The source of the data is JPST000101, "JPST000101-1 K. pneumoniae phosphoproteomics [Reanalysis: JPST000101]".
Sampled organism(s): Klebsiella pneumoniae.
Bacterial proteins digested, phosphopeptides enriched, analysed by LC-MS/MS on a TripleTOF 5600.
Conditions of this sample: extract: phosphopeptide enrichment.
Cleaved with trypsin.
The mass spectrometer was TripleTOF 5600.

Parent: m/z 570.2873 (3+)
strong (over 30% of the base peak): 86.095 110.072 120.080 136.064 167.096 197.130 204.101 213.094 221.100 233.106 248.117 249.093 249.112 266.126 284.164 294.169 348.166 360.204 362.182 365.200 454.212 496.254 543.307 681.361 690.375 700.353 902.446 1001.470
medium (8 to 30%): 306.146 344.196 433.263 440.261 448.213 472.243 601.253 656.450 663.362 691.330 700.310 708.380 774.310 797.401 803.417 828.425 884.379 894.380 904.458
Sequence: QHVPVFVSDEMVGHK (prob. 0.90)
Chemical formula: C76H117N21O22S; Theoretical neutral mass: 1707.8403 Da; Precursor mass error: -0.1 ppm; Share of listed intensity explained: 46%; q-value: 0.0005; Protein: Small ribosomal subunit protein uS19 (rpsS, A6TEW8); Location: 56-70; Taxon: Klebsiella pneumoniae; Order taken from the database: Q1-H2, P4-F6, V7-D9, E10-M11, V12-K15
What each peak is: y4 440.261 | y6 700.353 | y9 1001.470 | b2 266.126 | b3 365.200 | b6 708.380 | y8-H2O 884.379 | b2-H2O 248.117 | b3-NH3 348.166 | b5-H2O 543.307 | b6-H2O 690.375 | b9-H2O++ 496.254 | VP internal 197.130 | PVF internal 344.196 | H immonium 110.072 | F immonium 120.080